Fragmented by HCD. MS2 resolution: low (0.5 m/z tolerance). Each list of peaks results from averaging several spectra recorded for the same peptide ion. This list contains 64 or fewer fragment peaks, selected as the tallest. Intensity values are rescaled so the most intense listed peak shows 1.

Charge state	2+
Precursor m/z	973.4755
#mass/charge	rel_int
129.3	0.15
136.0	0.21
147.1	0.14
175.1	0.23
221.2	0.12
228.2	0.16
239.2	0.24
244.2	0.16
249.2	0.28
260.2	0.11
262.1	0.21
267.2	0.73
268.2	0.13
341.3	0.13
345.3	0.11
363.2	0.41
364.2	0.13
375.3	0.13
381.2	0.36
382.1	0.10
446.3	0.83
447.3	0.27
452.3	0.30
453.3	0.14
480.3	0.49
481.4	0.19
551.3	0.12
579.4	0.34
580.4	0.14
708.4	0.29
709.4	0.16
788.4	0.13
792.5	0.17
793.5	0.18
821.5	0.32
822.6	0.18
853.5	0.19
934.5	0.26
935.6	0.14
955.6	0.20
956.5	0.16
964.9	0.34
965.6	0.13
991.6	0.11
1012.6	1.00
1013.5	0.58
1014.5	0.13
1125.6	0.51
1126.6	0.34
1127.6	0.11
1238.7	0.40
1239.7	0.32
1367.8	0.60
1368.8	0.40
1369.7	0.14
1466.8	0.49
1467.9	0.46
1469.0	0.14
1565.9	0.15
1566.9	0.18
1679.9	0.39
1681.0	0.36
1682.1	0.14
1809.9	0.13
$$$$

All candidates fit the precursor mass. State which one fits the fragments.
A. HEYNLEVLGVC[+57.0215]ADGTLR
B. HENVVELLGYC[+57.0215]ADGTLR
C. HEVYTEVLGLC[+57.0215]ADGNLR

The answer is B, HENVVELLGYC[+57.0215]ADGTLR.

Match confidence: 99%
Labelled peaks: 136.0 = imm Y, 175.1 = y1, 239.2 = a2, 249.2 = b2-H2O, 267.2 = b2, 363.2 = b3-H2O, 381.2 = b3, 382.1 = b3 iso1, 446.3 = y4, 447.3 = y4 iso1, 452.3 = a4, 480.3 = b4, 481.4 = b4 iso1, 551.3 = a5, 579.4 = b5, 580.4 = b5 iso1, 708.4 = b6, 709.4 = b6 iso1, 792.5 = y7, 793.5 = a7, 821.5 = b7, 822.6 = b7 iso1, 934.5 = b8, 935.6 = b8 iso1, 955.6 = y8, 964.9 = precursor-H2O^2, 991.6 = b9, 1012.6 = y9, 1013.5 = y9 iso1, 1125.6 = y10, 1126.6 = y10 iso1, 1238.7 = y11, 1239.7 = y11 iso1, 1367.8 = y12, 1368.8 = y12 iso1, 1466.8 = y13, 1467.9 = y13 iso1, 1565.9 = y14, 1679.9 = y15, 1681.0 = y15 iso1